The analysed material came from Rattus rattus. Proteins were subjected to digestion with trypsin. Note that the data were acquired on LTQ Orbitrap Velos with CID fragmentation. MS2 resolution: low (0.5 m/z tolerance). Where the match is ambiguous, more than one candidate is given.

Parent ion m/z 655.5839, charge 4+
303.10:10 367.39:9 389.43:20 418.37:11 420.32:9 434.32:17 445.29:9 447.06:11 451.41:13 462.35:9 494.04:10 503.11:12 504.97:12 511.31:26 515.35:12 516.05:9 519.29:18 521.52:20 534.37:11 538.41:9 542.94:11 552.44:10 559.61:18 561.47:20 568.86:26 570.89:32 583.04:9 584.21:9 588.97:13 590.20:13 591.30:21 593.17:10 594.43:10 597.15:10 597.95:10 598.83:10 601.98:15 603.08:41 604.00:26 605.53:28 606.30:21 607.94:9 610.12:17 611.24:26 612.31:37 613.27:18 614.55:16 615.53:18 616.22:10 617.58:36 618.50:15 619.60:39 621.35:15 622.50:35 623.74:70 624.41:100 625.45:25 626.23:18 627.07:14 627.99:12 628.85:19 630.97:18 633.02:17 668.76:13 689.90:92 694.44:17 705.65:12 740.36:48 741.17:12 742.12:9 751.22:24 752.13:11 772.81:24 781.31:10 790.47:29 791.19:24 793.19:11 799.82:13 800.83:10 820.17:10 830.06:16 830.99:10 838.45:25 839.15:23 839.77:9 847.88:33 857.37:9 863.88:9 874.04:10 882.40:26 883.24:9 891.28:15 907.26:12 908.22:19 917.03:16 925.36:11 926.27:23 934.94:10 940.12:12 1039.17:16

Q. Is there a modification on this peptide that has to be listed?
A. Yes, the peptide bears an iTRAQ 8-plex tag on the N-terminus and an iTRAQ 8-plex tag on K16.

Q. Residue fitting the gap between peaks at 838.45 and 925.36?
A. Observed 86.91, residue mass 87.03, matched to serine (S).

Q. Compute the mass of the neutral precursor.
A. Computed: 2618.306 Da. Method: (m/z − 1.00728) × 4.

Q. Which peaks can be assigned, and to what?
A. 689.90 y(9)^2+ | 623.74 y(14)^3+ | 740.36 y(10)^2+ | 612.31 b(9)-H2O^2+ | 622.50 b(3) | 847.88 y(12)^2+ | 838.45 b(5) | 791.19 y(11)^2+ or b(12)-H2O^2+ | 434.32 b(1) | 621.35 b(9)^2+ | 925.36 b(6)

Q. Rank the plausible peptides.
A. (+304.21)-ESTESSNTTIEDEDVK(+304.21)AR [firm, 99%]

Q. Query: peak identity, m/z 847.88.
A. It is y(12)^2+ at m/z 847.88: the last 12 residues (NTTIEDEDVKAR), charge 2+.

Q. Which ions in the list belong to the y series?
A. y9, y10, y12 and y14.

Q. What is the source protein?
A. Calcium/calmodulin-dependent protein kinase type II subunit delta (Camk2d, P15791, Rattus norvegicus), residues 363 to 380.

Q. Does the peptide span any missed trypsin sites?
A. After K16; 1 in total.